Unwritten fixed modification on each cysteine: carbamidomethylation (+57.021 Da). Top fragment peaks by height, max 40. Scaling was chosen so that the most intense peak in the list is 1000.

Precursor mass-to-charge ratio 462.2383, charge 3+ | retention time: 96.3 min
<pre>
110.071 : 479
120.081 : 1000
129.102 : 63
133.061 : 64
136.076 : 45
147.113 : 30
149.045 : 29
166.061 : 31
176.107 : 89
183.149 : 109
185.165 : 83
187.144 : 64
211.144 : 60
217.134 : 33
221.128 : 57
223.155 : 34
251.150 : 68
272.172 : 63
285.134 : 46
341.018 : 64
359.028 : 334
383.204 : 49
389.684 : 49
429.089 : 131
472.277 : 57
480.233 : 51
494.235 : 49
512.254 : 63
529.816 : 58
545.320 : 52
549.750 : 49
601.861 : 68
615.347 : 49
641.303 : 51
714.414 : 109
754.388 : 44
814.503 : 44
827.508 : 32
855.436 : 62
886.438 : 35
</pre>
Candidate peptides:
* FTLHDQLFHLN, fair
Peak identities:
133.061 → y1
383.204 → y3
886.438 → y7
512.254 → y8^2
855.436 → b7
754.388 → y6-17
221.128 → a2
223.155 → internal LH-28
251.150 → internal LH
285.134 → internal FH
494.235 → internal LHDQ
110.071 → imm. H
120.081 → imm. F

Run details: The analysed material came from Bos taurus. Recorded for this sample: material: rod outer segment membranes. Protein digestion was performed with trypsin. The fragmentation method was HCD, and the measurements were made on Orbitrap Exploris 480.